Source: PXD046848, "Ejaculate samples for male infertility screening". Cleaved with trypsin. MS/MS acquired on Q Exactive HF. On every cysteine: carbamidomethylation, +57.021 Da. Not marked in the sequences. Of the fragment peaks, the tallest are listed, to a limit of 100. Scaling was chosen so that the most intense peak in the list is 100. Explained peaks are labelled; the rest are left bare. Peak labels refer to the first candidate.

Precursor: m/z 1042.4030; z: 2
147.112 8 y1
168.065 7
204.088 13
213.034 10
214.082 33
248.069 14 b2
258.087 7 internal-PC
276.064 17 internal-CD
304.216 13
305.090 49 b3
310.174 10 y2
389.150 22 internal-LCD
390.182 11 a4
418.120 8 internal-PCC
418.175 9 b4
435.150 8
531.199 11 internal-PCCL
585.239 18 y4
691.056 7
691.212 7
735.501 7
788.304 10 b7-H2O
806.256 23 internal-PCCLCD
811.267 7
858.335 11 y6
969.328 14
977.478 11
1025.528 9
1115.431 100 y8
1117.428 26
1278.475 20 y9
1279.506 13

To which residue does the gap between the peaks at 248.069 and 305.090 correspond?
The spacing of 57.021 matches glycine (G), whose residue mass is 57.021.

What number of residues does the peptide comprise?
16 residues in total.

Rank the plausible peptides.
SCGLCDLYPCCLCDYK (almost certain)